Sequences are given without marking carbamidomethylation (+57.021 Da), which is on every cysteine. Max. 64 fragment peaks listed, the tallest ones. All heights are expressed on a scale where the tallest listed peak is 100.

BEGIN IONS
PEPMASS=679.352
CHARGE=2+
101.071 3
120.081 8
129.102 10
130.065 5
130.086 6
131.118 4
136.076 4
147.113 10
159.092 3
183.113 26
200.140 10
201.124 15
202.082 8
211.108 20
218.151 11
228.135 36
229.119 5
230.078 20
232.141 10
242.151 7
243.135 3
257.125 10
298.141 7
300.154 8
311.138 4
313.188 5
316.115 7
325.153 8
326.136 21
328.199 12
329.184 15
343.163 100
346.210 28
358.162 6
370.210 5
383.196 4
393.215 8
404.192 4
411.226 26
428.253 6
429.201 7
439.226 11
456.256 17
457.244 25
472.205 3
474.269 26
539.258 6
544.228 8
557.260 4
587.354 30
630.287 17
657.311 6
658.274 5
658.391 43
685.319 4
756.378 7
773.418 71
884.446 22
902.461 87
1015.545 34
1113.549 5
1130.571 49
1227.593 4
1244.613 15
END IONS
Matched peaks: y1 (147.11) | y2 (218.15) | y3 (346.21) | y4 (474.27) | y5 (587.35) | y6 (658.39) | y7 (773.42) | y8 (902.46) | y9 (1015.55) | y10 (1130.57) | y11 (1244.61) | b2 (228.14) | b3 (343.16) | b8 (884.45) | y1-H2O (129.10) | y1-NH3 (130.09) | y2-NH3 (201.12) | y3-H2O (328.20) | y3-NH3 (329.18) | y4-H2O (456.26) | y4-NH3 (457.24) | y10-NH3 (1113.55) | y11-NH3 (1227.59) | b2-NH3 (211.11) | b3-H2O (325.15) | b3-NH3 (326.14) | a2 (200.14) | int(ND-CO) (202.08) | int(DL) (229.12) | int(ND) (230.08) | int(LQ) (242.15) | int(LE) (243.14) | int(QQ) (257.13) | int(ALQ) (313.19) | int(EDA) (316.12) | int(DLE) (358.16) | int(LQQ) (370.21) | int(LEDA) (429.20) | int(NDLE) (472.21) | immonium Q (101.07)
Possible sequences:
1) LNDLEDALQQAK | 99%
Mods: none | Molecular formula: C57H96N16O22 | Monoisotopic mass: 1356.6885 Da | Bonds covered: 11 of 11 | Source protein: Keratin, type II cytoskeletal 1 (KRT1, P04264) | Taxon: Homo sapiens | Stretches of unproven order: none

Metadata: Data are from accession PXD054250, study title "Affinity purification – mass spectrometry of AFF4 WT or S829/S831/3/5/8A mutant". organism=Homo sapiens. Digested with trypsin. Run on Orbitrap Fusion Lumos. Fragment m/z values are singly charged equivalents where a charge could be assigned, and as recorded otherwise.